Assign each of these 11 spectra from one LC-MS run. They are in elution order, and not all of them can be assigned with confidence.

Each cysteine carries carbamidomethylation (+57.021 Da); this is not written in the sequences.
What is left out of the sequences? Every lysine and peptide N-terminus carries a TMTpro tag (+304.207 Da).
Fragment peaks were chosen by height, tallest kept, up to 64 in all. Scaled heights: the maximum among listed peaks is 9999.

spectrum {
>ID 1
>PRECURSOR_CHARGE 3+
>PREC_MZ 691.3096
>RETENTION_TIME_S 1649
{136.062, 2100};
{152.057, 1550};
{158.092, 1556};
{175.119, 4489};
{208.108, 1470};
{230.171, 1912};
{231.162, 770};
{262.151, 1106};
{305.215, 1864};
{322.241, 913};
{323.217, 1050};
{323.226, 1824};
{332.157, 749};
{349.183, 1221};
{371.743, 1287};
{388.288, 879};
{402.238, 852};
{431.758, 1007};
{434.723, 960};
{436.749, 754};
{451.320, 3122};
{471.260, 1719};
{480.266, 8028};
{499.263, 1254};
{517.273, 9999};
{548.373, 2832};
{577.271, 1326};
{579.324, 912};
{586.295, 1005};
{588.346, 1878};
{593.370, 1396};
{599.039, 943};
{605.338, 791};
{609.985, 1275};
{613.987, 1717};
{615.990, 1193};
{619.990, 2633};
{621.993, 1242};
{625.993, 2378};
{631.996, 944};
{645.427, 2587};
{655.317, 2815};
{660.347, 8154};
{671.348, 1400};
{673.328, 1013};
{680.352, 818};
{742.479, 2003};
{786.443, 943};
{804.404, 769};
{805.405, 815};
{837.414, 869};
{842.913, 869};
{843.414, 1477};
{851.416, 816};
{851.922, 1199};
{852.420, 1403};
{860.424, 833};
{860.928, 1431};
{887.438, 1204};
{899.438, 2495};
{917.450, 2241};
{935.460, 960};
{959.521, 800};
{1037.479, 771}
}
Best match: RSGPTS(ph)SPFSS(ph)PASSR
Reliability: 60%
Next best: RSGPTSS(ph)PFSS(ph)PASSR 35%
The doubt is over which residue is modified.
Annotated peaks (best match): 175.119 is y1 +R, 262.151 is y2 +S, 349.183 is y3 +S, 517.273 is y5 +PA, 231.162 is b1(2+) +R, 402.238 is b5(2+), 158.092 is y1-NH3, 332.157 is y3-NH3, 499.263 is y5-H2O, 586.295 is y6-H3PO4, 673.328 is y7-H3PO4, 917.450 is y9-H3PO4, 588.346 is b3-NH3, 786.443 is b5-NH3, 436.749 is b6-H3PO4(2+), 959.521 is b7-H3PO4, 480.266 is b7-H3PO4(2+), 305.215 is cleaved tag

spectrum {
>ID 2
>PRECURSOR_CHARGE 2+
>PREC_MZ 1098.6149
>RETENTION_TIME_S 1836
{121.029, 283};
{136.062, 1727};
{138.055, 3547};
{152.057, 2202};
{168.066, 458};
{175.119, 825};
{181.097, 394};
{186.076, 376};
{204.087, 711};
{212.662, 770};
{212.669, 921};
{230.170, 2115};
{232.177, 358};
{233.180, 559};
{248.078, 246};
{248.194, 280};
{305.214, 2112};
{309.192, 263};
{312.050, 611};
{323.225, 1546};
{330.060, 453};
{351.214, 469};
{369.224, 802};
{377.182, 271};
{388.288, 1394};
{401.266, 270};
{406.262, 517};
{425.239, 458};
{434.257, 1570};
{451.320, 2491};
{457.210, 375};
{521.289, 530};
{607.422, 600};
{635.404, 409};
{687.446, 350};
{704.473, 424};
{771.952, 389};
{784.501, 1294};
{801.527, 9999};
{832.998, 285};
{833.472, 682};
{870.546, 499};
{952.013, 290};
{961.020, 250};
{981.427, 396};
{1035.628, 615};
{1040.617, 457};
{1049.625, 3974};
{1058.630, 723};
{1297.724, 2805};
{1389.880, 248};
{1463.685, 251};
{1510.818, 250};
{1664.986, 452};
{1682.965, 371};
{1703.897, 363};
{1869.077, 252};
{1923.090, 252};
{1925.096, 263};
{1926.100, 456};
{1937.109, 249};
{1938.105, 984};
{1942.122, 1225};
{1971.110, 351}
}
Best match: ESTSSKS(ph)PPRK
Reliability: 95%
Annotated peaks: 451.320 is y1 +K, 607.422 is y2 +R, 704.473 is y3 +P, 801.527 is y4 +P, 434.257 is b1 +E, 521.289 is b2 +S, 687.446 is y3-NH3, 784.501 is y4-NH3, 870.546 is y5-H3PO4, 1389.880 is y7-H3PO4, 1664.986 is y10-H3PO4, 832.998 is y10-H3PO4(2+), 1297.724 is b7-H3PO4, 406.262 is a1, 1049.625 is prec-H3PO4(2+), 351.214 is int PPR, 305.214 is cleaved tag

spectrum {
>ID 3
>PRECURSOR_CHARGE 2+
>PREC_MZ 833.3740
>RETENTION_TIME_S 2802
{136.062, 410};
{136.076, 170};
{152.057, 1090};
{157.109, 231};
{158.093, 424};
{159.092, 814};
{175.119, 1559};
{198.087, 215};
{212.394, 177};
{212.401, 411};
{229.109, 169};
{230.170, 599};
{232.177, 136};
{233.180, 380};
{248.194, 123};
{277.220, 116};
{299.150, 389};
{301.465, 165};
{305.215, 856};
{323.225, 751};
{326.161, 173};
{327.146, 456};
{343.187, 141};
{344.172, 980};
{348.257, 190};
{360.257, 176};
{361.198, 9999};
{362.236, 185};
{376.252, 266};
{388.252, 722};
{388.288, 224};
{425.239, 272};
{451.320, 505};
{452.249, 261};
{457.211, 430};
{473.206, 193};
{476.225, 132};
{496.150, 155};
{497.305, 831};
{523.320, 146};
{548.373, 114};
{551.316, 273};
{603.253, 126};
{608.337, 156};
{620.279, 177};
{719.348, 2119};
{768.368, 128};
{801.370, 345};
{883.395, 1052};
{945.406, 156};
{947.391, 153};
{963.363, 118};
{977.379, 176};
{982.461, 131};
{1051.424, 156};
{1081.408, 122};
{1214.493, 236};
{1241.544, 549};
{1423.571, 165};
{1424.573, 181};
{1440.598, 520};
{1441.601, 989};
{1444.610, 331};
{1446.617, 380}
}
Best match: M(ox)YGCDVGSDWR
Reliability: 99%
Annotated peaks: 175.119 is y1 +R, 361.198 is y2 +W, 476.225 is y3 +D, 620.279 is y5 +GS, 719.348 is y6 +V, 1051.424 is y9 +GCD, 1214.493 is y10 +Y, 452.249 is b1 +M(ox), 947.391 is b5, 157.109 is y1-H2O, 158.093 is y1-NH3, 343.187 is y2-H2O, 344.172 is y2-NH3, 603.253 is y5-NH3, 977.379 is y8-NH3, 551.316 is b2-CH4SO, 608.337 is b3-CH4SO, 768.368 is b4-CH4SO, 883.395 is b5-CH4SO, 982.461 is b6-CH4SO, 1241.544 is b9-CH4SO, 801.370 is prec-CH4SO(2+), 496.150 is int YGCD, 136.076 is imm(Y), 159.092 is imm(W), 305.215 is cleaved tag

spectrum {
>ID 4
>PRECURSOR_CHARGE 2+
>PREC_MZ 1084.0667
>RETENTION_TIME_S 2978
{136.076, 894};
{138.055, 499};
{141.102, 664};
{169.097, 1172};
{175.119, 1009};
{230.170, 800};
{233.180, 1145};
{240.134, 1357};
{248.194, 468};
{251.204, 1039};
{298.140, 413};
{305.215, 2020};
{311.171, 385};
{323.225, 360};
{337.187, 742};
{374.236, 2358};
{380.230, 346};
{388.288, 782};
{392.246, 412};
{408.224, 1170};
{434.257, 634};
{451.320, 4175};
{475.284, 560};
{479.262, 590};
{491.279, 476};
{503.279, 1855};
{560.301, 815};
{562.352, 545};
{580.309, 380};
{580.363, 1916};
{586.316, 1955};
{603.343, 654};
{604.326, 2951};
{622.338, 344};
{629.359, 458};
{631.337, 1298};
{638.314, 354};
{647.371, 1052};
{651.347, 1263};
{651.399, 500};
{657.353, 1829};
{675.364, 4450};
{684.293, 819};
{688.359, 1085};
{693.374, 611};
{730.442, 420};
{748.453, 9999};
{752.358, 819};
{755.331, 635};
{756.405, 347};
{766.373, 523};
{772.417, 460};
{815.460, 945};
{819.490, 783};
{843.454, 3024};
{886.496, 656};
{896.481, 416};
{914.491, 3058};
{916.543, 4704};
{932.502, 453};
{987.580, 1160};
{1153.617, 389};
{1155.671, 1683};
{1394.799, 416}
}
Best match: S(ph)ETAPAAPAAPAPAEK
Reliability: 95%
Next best: SET(ph)APAAPAAPAPAEK 5%
The doubt is over which residue is modified.
Annotated peaks (best match): 451.320 is y1 +K, 580.363 is y2 +E, 651.399 is y3 +A, 748.453 is y4 +P, 819.490 is y5 +A, 916.543 is y6 +P, 987.580 is y7 +A, 1155.671 is y9 +PA, 1394.799 is y12 +PAA, 562.352 is y2-H2O, 730.442 is y4-H2O, 503.279 is b2-H3PO4, 604.326 is b3-H3PO4, 684.293 is b3-H2O, 675.364 is b4-H3PO4, 755.331 is b4-H2O, 772.417 is b5-H3PO4, 843.454 is b6-H3PO4, 914.491 is b7-H3PO4, 1153.617 is b10-H3PO4, 141.102 is int AP-CO, 169.097 is int AP, 240.134 is int APA, 298.140 is int PAE, 311.171 is int APAA, 337.187 is int PAAP, 408.224 is int PAAPA, 479.262 is int PAAPAA, 305.215 is cleaved tag

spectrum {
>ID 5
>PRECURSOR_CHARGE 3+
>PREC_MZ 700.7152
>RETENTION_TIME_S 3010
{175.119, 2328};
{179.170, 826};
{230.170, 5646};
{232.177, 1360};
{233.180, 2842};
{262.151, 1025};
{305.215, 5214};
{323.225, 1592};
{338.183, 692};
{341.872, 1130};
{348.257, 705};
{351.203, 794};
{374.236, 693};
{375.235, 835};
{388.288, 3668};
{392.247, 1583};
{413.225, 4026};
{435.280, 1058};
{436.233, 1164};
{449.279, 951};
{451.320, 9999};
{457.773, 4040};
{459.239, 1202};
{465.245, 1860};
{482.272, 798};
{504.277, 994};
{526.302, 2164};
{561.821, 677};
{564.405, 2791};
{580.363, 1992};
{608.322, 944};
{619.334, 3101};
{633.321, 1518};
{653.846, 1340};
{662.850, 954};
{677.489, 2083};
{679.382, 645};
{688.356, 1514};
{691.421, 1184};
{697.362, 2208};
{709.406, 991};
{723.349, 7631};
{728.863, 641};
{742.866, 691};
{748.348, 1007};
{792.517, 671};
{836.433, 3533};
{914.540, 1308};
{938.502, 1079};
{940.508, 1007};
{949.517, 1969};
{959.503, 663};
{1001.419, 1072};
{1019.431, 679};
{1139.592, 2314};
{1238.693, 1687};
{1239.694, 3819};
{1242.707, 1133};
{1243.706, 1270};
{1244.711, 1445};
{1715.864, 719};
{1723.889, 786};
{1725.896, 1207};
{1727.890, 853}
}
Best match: CKPM(ox)SYEEK
Reliability: 90%
Annotated peaks: 451.320 is y1 +K, 580.363 is y2 +E, 709.406 is y3 +E, 959.503 is y5 +SY, 465.245 is b1 +C, 449.279 is b2(2+) +K, 1139.592 is y7-CH4SO, 679.382 is prec-CH4SO(3+), 305.215 is cleaved tag

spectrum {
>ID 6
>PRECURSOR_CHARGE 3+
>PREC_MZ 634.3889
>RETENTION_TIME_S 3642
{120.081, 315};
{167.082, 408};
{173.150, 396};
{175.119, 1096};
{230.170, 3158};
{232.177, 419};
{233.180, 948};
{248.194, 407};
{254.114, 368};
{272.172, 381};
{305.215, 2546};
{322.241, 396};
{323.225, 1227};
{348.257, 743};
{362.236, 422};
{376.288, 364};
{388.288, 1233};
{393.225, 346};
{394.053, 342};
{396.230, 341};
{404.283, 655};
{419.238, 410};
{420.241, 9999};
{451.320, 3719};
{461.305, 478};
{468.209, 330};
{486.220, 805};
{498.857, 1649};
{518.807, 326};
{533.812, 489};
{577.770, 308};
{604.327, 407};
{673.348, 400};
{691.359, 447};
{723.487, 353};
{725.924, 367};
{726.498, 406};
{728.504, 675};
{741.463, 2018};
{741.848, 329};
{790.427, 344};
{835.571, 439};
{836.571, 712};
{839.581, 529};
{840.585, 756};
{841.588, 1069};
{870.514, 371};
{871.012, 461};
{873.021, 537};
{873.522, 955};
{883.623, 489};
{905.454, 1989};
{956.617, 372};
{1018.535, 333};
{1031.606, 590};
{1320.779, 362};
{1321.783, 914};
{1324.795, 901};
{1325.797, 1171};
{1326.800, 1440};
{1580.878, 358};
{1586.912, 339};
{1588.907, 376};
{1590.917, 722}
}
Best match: DPSSVDIKK
Reliability: 99%
Annotated peaks: 451.320 is y1 +K, 883.623 is y2 +K, 498.857 is y3(2+) +I, 741.463 is y8(2+), 420.241 is b1 +D, 604.327 is b3 +PS, 691.359 is b4 +S, 790.427 is b5 +V, 905.454 is b6 +D, 1018.535 is b7 +I, 725.924 is b8(2+) +K, 673.348 is b4-H2O, 486.220 is int PSSVD, 305.215 is cleaved tag

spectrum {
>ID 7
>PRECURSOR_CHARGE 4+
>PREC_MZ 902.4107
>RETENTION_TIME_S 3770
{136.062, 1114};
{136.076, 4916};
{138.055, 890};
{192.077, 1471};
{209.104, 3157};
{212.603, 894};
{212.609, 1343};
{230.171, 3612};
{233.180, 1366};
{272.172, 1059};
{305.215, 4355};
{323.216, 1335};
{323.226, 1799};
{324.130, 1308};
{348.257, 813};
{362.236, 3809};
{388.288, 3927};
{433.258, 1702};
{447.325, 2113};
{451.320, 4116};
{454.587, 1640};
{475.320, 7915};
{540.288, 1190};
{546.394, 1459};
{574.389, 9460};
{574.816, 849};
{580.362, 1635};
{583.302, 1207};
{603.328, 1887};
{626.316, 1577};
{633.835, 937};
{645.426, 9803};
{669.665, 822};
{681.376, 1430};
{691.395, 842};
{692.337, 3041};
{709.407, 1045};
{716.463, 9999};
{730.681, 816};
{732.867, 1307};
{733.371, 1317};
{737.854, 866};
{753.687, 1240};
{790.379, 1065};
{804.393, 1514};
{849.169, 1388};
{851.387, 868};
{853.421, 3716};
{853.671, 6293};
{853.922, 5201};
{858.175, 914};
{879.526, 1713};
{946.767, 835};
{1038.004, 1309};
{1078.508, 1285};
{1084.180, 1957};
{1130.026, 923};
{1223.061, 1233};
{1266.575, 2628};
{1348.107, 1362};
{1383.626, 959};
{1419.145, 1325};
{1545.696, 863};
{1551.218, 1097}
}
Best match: GLVAAYS(ph)GESDS(ph)EEEQERGGPEREEK
Reliability: 70%
Next best: GLVAAYSGES(ph)DS(ph)EEEQERGGPEREEK 20%; GLVAAYS(ph)GES(ph)DSEEEQERGGPEREEK 5%
The doubt is over which residue is modified.
Annotated peaks (best match): 451.320 is y1 +K, 580.362 is y2 +E, 709.407 is y3 +E, 433.258 is y4(2+) +R, 574.816 is y7(2+) +GPE, 603.328 is y8(2+) +G, 681.376 is y9(2+) +R, 454.587 is y9(3+), 540.288 is y11(3+) +QE, 583.302 is y12(3+) +E, 626.316 is y13(3+) +E, 362.236 is b1 +G, 475.320 is b2 +L, 574.389 is b3 +V, 645.426 is b4 +A, 716.463 is b5 +A, 879.526 is b6 +Y, 691.395 is y3-H2O, 1038.004 is y15-H3PO4(2+), 447.325 is a2, 546.394 is a3, 136.076 is imm(Y), 305.215 is cleaved tag

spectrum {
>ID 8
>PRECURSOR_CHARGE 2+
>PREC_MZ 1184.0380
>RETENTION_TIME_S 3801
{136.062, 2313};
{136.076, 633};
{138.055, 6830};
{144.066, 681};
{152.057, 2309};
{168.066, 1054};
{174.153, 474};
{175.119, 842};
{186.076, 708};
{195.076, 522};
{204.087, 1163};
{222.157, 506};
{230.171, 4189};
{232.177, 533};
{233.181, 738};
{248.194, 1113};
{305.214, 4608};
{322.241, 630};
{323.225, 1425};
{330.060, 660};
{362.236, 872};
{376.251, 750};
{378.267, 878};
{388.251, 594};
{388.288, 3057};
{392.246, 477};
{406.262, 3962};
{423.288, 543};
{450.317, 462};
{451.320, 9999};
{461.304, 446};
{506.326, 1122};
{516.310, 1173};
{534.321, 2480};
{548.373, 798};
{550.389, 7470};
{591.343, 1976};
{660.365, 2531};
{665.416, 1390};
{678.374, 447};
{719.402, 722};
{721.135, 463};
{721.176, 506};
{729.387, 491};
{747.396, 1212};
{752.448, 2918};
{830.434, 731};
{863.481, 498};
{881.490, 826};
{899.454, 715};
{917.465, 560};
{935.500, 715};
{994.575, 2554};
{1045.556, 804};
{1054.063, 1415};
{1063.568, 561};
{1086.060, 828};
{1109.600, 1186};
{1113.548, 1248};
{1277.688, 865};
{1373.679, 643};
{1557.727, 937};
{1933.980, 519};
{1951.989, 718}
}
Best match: TQGSS(ph)M(ox)S(ph)VDLESDVK
Reliability: 95%
Next best: TQGS(ph)SM(ox)S(ph)VDLESDVK 5%
The doubt is over which residue is modified.
Annotated peaks (best match): 451.320 is y1 +K, 550.389 is y2 +V, 665.416 is y3 +D, 752.448 is y4 +S, 881.490 is y5 +E, 994.575 is y6 +L, 1109.600 is y7 +D, 406.262 is b1 +T, 534.321 is b2 +Q, 591.343 is b3 +G, 678.374 is b4 +S, 863.481 is y5-H2O, 1277.688 is y9-H3PO4, 516.310 is b2-H2O, 660.365 is b4-H2O, 747.396 is b5-H3PO4, 378.267 is a1, 506.326 is a2, 305.214 is cleaved tag

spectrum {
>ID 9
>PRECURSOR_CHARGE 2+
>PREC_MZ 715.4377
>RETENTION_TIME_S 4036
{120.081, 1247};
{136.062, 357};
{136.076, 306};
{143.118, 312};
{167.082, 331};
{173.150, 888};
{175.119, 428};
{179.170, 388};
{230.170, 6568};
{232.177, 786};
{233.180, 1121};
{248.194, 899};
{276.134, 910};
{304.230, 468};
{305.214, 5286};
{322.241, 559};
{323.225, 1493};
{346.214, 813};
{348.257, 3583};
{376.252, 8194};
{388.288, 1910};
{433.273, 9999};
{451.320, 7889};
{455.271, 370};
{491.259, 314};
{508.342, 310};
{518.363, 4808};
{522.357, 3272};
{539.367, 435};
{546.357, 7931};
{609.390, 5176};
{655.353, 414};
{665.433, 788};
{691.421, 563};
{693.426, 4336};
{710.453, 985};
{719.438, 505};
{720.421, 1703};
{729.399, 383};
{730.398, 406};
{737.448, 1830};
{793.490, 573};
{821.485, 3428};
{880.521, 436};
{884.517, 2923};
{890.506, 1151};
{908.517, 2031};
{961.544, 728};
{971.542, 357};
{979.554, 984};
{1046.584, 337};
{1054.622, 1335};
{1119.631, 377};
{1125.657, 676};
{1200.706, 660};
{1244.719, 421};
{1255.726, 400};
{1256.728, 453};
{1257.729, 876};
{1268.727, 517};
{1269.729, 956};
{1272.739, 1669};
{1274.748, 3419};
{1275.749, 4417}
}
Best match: AGIFQSAK
Reliability: 99%
Annotated peaks: 451.320 is y1 +K, 522.357 is y2 +A, 609.390 is y3 +S, 737.448 is y4 +Q, 884.517 is y5 +F, 1054.622 is y7 +GI, 376.252 is b1 +A, 433.273 is b2 +G, 546.357 is b3 +I, 693.426 is b4 +F, 821.485 is b5 +Q, 908.517 is b6 +S, 979.554 is b7 +A, 719.438 is y4-H2O, 720.421 is y4-NH3, 890.506 is b6-H2O, 961.544 is b7-H2O, 348.257 is a1, 518.363 is a3, 665.433 is a4, 793.490 is a5, 880.521 is a6, 276.134 is int FQ, 120.081 is imm(F), 305.214 is cleaved tag

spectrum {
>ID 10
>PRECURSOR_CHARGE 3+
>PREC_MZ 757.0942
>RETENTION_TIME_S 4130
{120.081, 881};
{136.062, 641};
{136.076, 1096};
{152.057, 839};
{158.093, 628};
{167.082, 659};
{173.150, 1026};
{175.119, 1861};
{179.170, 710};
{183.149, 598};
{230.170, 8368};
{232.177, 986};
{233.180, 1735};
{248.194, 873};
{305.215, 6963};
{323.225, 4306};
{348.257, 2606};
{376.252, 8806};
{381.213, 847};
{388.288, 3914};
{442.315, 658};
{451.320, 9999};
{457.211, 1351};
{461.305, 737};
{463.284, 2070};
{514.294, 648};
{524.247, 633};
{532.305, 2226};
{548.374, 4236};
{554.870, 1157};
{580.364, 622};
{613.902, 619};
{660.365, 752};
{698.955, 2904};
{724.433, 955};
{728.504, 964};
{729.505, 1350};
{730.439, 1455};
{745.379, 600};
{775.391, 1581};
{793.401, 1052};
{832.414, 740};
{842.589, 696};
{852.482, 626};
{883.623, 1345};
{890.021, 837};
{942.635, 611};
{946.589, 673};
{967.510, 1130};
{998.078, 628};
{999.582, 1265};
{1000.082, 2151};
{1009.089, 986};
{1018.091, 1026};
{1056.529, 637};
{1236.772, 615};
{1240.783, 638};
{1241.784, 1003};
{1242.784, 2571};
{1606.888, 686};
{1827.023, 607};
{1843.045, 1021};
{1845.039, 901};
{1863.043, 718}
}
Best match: ASS(ph)QDGLETLKK
Reliability: 98%
Annotated peaks: 451.320 is y1 +K, 883.623 is y2 +K, 442.315 is y2(2+), 613.902 is y5(2+) +ETL, 698.955 is y7(2+) +GL, 376.252 is b1 +A, 463.284 is b2 +S, 532.305 is b3-H3PO4, 660.365 is b4-H3PO4, 775.391 is b5-H3PO4, 832.414 is b6-H3PO4, 348.257 is a1, 724.433 is prec-H3PO4(3+), 305.215 is cleaved tag

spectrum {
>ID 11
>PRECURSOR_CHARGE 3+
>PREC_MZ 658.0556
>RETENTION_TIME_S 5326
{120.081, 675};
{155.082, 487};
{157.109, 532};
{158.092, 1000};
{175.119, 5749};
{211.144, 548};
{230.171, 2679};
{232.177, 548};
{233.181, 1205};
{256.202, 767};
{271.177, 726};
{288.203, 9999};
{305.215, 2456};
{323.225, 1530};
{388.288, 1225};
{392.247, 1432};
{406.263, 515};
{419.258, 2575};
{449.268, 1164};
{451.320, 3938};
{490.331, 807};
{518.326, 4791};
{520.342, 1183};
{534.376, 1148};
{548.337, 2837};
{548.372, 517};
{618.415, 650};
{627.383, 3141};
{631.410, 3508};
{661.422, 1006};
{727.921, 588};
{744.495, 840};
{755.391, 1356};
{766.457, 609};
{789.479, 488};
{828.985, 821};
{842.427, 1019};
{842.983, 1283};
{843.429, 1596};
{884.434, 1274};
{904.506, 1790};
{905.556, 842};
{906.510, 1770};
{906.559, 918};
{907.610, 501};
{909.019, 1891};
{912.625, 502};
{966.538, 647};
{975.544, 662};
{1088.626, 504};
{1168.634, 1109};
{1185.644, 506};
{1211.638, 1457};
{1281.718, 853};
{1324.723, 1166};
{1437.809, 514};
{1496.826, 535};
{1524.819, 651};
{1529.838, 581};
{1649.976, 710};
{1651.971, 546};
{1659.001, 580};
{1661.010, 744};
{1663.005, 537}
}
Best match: NVILSSAAERPLEIR
Reliability: 99%
Annotated peaks: 175.119 is y1 +R, 288.203 is y2 +I, 627.383 is y5 +PLE, 392.247 is y6(2+) +R, 727.921 is y13(2+), 419.258 is b1 +N, 518.326 is b2 +V, 631.410 is b3 +I, 744.495 is b4 +L, 842.983 is b13(2+), 157.109 is y1-H2O, 158.092 is y1-NH3, 271.177 is y2-NH3, 766.457 is y6-NH3, 966.538 is y8-NH3, 1211.638 is y11-NH3, 1324.723 is y12-NH3, 1437.809 is y13-NH3, 490.331 is a2, 211.144 is int PL, 305.215 is cleaved tag

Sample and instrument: The sample originates from Mus musculus. Sample conditions: run type: fraction series; material: leukemia cells from xenograft; health: CRLF2-rearranged Ph-like B-cell acute lymphoblastic leukemia; treatment: ruxolitinib in vivo; extract: TiO2 phosphopeptide enrichment; mixed channels: ruxolitinib 0, 3, 7, 28, 56 days in two xenograft models; fraction: 18. Digested with trypsin. Fragmentation: HCD; instrument: Q Exactive HF.